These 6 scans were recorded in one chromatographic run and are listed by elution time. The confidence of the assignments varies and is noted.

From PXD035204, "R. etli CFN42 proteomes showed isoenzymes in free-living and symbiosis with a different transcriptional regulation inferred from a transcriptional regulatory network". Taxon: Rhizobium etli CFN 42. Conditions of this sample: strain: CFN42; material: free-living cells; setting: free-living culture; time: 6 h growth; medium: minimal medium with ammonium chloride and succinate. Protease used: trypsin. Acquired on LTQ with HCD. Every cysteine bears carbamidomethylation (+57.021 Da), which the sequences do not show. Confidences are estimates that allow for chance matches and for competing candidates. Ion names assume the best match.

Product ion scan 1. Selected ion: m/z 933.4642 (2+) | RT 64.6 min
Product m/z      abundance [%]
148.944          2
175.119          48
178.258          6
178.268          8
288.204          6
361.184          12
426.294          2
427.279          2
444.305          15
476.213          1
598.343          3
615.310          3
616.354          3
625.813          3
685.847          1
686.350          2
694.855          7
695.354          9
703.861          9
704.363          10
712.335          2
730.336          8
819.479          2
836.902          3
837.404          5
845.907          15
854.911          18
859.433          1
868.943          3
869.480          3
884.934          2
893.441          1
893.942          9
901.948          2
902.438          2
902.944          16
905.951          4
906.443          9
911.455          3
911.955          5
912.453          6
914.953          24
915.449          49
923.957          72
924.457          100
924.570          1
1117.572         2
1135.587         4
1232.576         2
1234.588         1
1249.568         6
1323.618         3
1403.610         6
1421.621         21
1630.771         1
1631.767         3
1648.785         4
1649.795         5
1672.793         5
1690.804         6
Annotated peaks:
y_1	175.12
y_3-H2O	426.29
y_3-NH3	427.28
y_3	444.31
y_5-H2O	598.34
b_5	615.31
y_5	616.35
y_10++	625.81
y_11-H2O++	694.86
y_11-NH3++	695.35
y_11++	703.86
y_11++ isotope	704.36
b_6	730.34
b_14-H2O++	836.90
b_14-H2O++ isotope	837.40
b_14++	845.91
y_14-H2O++	859.43
parent-H2O++	923.96
parent-NH3++	924.46
y_9-H2O	1117.57
y_9	1135.59
b_10	1249.57
b_12-H2O	1403.61
b_12	1421.62
b_14-H2O	1672.79
b_14	1690.80
Best hit: ETIDRDYQVEGDLRR at M+1
Confidence in the match: 0.90
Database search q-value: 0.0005
Protein's organism: Rhizobium etli

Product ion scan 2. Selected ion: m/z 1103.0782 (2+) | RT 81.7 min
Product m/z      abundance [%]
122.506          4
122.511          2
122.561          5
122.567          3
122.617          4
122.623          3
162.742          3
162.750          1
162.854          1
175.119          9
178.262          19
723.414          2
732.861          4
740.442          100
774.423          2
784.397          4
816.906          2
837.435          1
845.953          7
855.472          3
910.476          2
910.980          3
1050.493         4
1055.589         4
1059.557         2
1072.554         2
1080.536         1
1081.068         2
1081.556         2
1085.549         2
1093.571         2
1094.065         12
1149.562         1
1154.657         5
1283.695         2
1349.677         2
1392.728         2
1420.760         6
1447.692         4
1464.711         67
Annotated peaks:
y_1	175.12
y_8-NH3	723.41
b_13++	732.86
y_8	740.44
b_7	784.40
b_15++	816.91
y_16-NH3++	837.44
y_16++	845.95
y_9	855.47
y_17++	910.48
y_17++ isotope	910.98
b_9	1050.49
y_11	1055.59
parent-H2O++	1093.57
parent-NH3++	1094.07
b_10	1149.56
y_12	1154.66
y_13	1283.70
b_12	1349.68
y_14	1420.76
b_13-NH3	1447.69
b_13	1464.71
Best hit: AALEENRHEVTVDPAIAAAAR at M+1
Confidence in the match: 0.99
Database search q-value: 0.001
Protein's organism: Rhizobium etli

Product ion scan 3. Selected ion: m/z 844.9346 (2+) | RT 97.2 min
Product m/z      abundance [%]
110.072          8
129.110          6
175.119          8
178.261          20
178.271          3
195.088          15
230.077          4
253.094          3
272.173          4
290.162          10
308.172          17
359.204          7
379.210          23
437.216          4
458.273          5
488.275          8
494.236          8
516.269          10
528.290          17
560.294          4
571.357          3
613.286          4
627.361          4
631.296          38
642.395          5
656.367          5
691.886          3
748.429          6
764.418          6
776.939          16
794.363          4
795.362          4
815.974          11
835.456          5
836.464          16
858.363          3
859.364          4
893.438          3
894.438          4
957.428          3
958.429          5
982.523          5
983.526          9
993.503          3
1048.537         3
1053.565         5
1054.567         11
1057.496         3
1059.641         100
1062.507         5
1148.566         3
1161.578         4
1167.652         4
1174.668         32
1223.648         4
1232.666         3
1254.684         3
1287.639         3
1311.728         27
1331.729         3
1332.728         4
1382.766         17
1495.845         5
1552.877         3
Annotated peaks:
H immonium	110.07
y_1	175.12
y_4	528.29
y_5	627.36
y_6	764.42
y_7	835.46
y_7 isotope	836.46
y_8	982.52
y_8 isotope	983.53
y_9	1053.57
y_9 isotope	1054.57
Best hit: FASESLAFAHVPQQR at M+1
Confidence in the match: 0.90
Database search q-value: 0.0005
Protein's organism: Rhizobium etli

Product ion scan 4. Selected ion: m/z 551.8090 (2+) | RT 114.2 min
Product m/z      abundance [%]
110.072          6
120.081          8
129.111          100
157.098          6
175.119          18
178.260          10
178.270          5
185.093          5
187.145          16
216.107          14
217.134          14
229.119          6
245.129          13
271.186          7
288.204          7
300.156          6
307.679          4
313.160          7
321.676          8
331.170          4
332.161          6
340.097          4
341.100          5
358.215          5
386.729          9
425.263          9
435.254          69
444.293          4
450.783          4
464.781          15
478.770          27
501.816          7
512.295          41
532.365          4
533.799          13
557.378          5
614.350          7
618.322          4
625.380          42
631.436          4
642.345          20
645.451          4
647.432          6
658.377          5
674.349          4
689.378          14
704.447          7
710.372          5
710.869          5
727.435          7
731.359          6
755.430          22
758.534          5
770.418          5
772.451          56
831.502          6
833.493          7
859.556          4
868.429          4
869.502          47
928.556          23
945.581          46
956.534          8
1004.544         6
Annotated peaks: nothing assigned
Best hit: none found

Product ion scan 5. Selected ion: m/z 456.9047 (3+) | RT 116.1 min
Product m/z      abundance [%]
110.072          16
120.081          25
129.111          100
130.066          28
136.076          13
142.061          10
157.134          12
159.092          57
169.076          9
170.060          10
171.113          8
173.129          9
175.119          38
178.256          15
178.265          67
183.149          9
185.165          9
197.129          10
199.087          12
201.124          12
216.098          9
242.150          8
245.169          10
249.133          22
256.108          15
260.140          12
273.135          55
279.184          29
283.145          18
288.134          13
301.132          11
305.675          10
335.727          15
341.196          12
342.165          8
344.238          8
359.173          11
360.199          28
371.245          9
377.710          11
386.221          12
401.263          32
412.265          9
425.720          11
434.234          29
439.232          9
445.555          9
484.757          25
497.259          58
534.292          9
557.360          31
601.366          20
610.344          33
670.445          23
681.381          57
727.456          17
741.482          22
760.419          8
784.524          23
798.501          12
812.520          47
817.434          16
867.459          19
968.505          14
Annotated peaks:
H immonium	110.07
W immonium	159.09
y_1	175.12
y_4++	249.13
a_2	273.14
b_2	301.13
y_5++	305.68
y_6++	341.20
int. TWA	359.17
y_3	360.20
y_7-NH3++	425.72
y_7++	434.23
y_8++	484.76
y_4	497.26
y_9++	534.29
y_5	610.34
y_6	681.38
y_7	867.46
y_8	968.51
Best hit: NWVTWAIHANR at M+1
Confidence in the match: 0.99
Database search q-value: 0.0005
Protein's organism: Rhizobium etli

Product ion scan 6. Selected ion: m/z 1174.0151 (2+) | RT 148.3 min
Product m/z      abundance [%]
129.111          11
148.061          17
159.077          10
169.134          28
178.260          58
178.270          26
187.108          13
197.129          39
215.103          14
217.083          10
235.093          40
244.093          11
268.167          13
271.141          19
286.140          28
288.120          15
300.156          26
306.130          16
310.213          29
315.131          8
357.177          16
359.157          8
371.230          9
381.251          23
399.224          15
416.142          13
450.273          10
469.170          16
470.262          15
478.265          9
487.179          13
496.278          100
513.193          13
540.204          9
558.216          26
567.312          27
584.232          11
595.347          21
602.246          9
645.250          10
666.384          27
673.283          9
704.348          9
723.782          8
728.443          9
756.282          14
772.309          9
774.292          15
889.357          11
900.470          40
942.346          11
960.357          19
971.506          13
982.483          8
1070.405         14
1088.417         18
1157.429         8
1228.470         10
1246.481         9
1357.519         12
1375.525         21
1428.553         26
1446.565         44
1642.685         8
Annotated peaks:
y_1	148.06
int. AS	159.08
int. PV-CO	169.13
int. DV-CO	187.11
int. PV	197.13
int. DV	215.10
y_2-H2O	217.08
y_2	235.09
b_3	244.09
int. APV	268.17
int. ADV	286.14
y_3-H2O	288.12
int. LAD	300.16
y_3	306.13
int. PVL	310.21
int. GDAA	315.13
int. ADVA	357.18
int. AASE	359.16
int. APVL	381.25
int. VLAD	399.22
b_5	416.14
b_6-H2O	469.17
b_6	487.18
int. PVLAD	496.28
b_7-H2O	540.20
b_7	558.22
int. PVLADV	595.35
b_8	645.25
y_7	704.35
b_9-H2O	756.28
b_9	774.29
y_9	900.47
b_11-H2O	942.35
b_11	960.36
y_10	971.51
b_13-H2O	1070.41
b_13	1088.42
b_14-H2O	1157.43
b_15-H2O	1228.47
b_15	1246.48
b_16-H2O	1357.52
b_16	1375.53
b_17-H2O	1428.55
b_17	1446.57
b_19	1642.69
Best hit: GADGDAASEGEGASAEAPVLADVASE at M+1
Confidence in the match: 0.99
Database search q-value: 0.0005
Protein's organism: Rhizobium etli